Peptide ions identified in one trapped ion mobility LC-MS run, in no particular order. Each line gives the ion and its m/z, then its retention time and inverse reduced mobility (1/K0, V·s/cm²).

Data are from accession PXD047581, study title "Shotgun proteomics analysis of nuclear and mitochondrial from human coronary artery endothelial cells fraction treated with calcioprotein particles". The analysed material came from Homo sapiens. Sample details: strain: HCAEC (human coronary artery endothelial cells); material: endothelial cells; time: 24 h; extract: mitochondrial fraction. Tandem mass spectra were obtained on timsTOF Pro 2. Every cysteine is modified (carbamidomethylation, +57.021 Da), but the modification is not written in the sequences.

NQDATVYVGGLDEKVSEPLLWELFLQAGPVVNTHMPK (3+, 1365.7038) RT 52.4 min; 1/K0 = 1.451
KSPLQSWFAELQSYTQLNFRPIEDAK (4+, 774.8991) RT 51.5 min; 1/K0 = 0.962
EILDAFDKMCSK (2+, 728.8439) RT 29.9 min; 1/K0 = 1.028
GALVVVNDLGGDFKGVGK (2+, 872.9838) RT 36.0 min; 1/K0 = 1.148
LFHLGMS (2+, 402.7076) RT 28.0 min; 1/K0 = 0.773
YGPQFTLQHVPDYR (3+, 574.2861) RT 29.1 min; 1/K0 = 0.793
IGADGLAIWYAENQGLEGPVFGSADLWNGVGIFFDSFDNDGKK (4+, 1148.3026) RT 54.4 min; 1/K0 = 0.993
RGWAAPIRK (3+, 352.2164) RT 8.8 min; 1/K0 = 0.693
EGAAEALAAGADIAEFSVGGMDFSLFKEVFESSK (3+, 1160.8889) RT 54.0 min; 1/K0 = 1.166
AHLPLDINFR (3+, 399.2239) RT 32.1 min; 1/K0 = 0.743
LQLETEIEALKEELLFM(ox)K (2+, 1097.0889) RT 51.1 min; 1/K0 = 1.334
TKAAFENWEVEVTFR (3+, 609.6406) RT 37.8 min; 1/K0 = 0.834
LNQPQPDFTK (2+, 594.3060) RT 15.5 min; 1/K0 = 0.898
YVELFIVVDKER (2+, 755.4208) RT 36.8 min; 1/K0 = 1.065
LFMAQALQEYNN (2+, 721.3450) RT 40.5 min; 1/K0 = 0.983
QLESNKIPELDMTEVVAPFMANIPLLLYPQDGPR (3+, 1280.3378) RT 54.2 min; 1/K0 = 1.186
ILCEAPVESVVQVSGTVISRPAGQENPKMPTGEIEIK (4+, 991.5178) RT 43.5 min; 1/K0 = 1.110
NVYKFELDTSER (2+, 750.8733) RT 21.9 min; 1/K0 = 1.007
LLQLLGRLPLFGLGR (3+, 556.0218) RT 51.3 min; 1/K0 = 0.796
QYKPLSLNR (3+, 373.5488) RT 12.5 min; 1/K0 = 0.721
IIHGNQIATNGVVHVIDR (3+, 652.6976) RT 22.6 min; 1/K0 = 0.965
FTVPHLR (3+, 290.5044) RT 19.6 min; 1/K0 = 0.686
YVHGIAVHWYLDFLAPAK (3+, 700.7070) RT 45.4 min; 1/K0 = 0.944
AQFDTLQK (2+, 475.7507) RT 12.9 min; 1/K0 = 0.823
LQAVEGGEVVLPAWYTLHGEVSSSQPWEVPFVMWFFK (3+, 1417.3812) RT 54.4 min; 1/K0 = 1.208
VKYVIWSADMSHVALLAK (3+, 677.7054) RT 40.2 min; 1/K0 = 0.964
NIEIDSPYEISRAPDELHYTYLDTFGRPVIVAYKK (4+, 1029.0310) RT 44.0 min; 1/K0 = 1.097
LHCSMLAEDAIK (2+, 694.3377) RT 19.2 min; 1/K0 = 0.977
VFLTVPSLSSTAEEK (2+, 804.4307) RT 38.3 min; 1/K0 = 1.075
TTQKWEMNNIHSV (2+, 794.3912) RT 18.9 min; 1/K0 = 1.029
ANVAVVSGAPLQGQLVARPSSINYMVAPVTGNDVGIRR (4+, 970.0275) RT 42.7 min; 1/K0 = 1.129
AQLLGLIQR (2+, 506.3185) RT 32.0 min; 1/K0 = 0.867
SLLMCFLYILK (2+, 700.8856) RT 53.2 min; 1/K0 = 0.990
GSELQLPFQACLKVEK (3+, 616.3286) RT 38.3 min; 1/K0 = 0.853
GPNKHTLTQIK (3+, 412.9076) RT 7.7 min; 1/K0 = 0.766
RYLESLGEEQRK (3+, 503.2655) RT 10.3 min; 1/K0 = 0.796
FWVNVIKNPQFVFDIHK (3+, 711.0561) RT 44.7 min; 1/K0 = 0.961
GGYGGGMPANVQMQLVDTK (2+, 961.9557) RT 33.0 min; 1/K0 = 1.138
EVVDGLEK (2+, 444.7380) RT 13.0 min; 1/K0 = 0.799
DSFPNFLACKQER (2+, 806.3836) RT 28.6 min; 1/K0 = 1.044
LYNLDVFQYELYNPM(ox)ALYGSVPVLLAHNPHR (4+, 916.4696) RT 51.5 min; 1/K0 = 1.129
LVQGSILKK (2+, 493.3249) RT 11.0 min; 1/K0 = 0.877
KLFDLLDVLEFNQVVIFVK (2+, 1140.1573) RT 54.3 min; 1/K0 = 1.293
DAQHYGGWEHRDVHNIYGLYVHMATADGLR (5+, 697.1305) RT 36.1 min; 1/K0 = 0.939
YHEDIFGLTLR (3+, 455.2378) RT 35.7 min; 1/K0 = 0.766
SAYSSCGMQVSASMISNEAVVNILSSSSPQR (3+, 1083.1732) RT 47.8 min; 1/K0 = 1.227
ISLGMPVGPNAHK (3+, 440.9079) RT 22.8 min; 1/K0 = 0.730
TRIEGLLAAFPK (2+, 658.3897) RT 35.4 min; 1/K0 = 0.998
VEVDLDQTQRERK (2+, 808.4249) RT 24.0 min; 1/K0 = 1.064
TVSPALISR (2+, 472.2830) RT 17.7 min; 1/K0 = 0.804
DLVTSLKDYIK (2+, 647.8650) RT 40.1 min; 1/K0 = 0.994
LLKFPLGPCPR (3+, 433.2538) RT 29.9 min; 1/K0 = 0.797
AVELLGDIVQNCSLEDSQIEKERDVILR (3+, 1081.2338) RT 44.7 min; 1/K0 = 1.170
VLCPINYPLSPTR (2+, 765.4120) RT 33.9 min; 1/K0 = 1.027
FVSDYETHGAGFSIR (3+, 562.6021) RT 25.2 min; 1/K0 = 0.812
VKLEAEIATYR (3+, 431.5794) RT 20.6 min; 1/K0 = 0.762
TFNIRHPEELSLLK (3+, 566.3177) RT 30.0 min; 1/K0 = 0.864
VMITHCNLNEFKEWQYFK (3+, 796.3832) RT 36.2 min; 1/K0 = 1.003
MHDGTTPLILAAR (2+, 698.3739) RT 23.1 min; 1/K0 = 0.988
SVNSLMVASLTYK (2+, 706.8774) RT 35.1 min; 1/K0 = 1.047
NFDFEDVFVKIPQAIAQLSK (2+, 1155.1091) RT 53.2 min; 1/K0 = 1.292
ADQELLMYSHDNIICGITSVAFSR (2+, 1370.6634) RT 49.4 min; 1/K0 = 1.347
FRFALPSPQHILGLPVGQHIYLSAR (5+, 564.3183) RT 46.1 min; 1/K0 = 0.921
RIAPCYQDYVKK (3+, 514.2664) RT 9.3 min; 1/K0 = 0.816
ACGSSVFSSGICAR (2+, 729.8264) RT 21.1 min; 1/K0 = 1.010
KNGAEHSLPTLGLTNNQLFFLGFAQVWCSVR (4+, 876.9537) RT 52.1 min; 1/K0 = 1.061
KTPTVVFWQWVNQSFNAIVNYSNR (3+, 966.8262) RT 53.2 min; 1/K0 = 1.008
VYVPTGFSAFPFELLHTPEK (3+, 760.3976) RT 50.7 min; 1/K0 = 1.019
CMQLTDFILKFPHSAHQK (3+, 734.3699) RT 37.6 min; 1/K0 = 0.975
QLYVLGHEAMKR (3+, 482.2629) RT 15.3 min; 1/K0 = 0.786